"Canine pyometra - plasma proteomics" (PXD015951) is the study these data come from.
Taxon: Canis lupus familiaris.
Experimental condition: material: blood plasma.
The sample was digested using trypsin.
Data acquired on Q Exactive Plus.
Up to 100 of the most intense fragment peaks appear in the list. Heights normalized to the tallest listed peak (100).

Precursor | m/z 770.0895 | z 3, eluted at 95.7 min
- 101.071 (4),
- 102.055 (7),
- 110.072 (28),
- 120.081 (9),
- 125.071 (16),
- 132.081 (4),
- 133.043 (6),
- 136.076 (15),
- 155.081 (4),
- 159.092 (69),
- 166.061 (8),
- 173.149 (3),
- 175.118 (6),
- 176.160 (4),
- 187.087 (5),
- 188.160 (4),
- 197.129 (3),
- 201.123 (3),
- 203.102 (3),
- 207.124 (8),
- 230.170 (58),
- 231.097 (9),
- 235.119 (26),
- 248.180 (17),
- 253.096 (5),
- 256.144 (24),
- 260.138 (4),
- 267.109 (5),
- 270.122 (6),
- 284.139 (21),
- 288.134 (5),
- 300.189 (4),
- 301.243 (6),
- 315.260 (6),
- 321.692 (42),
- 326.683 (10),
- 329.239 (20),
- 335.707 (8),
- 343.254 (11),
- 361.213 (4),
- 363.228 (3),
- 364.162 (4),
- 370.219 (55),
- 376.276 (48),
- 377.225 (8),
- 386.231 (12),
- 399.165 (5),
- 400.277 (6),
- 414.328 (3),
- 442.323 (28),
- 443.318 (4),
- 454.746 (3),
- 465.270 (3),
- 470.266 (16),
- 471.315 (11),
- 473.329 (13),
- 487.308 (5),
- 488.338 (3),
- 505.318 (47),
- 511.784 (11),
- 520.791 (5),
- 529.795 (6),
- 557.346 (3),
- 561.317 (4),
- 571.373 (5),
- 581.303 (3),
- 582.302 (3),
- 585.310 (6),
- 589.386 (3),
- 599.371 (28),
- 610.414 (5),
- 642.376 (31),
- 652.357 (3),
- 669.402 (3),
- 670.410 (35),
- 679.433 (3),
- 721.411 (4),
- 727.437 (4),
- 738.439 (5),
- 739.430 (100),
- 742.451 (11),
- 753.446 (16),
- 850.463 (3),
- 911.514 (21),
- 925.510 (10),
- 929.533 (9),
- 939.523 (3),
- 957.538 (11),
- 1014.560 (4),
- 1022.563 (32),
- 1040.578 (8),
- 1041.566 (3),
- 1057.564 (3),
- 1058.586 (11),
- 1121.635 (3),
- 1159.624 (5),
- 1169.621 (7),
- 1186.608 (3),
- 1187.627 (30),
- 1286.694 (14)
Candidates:
* [+229.1629]-LGAQATWTEVPWPHEK[+229.1629]: 0.99
Mods: a TMT 6/10/11-plex tag on the N-terminus and a TMT 6/10/11-plex tag on K16
Formula: C102[13C]8H164N24[15N]2O28
Monoisotopic mass: 2307.2417 Da
Precursor error: +2.1 ppm
Matched intensity: 71%
Bond coverage: 14 of 15
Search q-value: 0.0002
From protein: Hemopexin (HPX, A0A8C0T7L3)
Position in protein: 383-398
Observed mass: 2307.247 Da
Identified fragments:
| m/z | ion |
|---|---|
| 739.430 | y4 |
| 159.092 | W immonium |
| 230.170 | tag ion |
| 370.219 | y4(2+) |
| 376.276 | y1 |
| 505.318 | y2 |
| 321.692 | y3(2+) |
| 670.410 | b5 |
| 1022.563 | y6 |
| 642.376 | y3 |
| 1187.627 | b9 |
| 599.371 | b4 |
| 110.072 | H immonium |
| 235.119 | int(PH) |
| 256.144 | int(PW-28) |
| 284.139 | int(PW) |
| 753.446 | b6-18 |
| 1286.694 | b10 |
| 957.538 | b7 |
| 511.784 | y6(2+) |
| 471.315 | b3 |
| 1058.586 | b8 |
| 343.254 | b1 |
| 925.510 | y5 |
| 231.097 | int(TE) |
| 207.124 | int(PH-28) |
| 1040.578 | b8-18 |
| 102.055 | E immonium |
| 1169.621 | b9-18 |
| 400.277 | b2 |
| 315.260 | a1 |
| 270.122 | int(TW-18) |
| 1159.624 | a9 |
| 267.109 | int(HE) |
| 288.134 | int(TW) |
| 571.373 | a4 |
| 487.308 | y2-18 |
| 364.162 | int(PHE) |
| 443.318 | a3 |
| 260.138 | int(TW-28) |
| 561.317 | y7(2+) |
| 361.213 | y4-18(2+) |
| 101.071 | Q immonium |
| 939.523 | b7-18 |
| 203.102 | int(TE-28) |
| 1041.566 | b8-17 |
| 197.129 | int(VP) |
| 454.746 | y5-17(2+) |
| 1121.635 | y7 |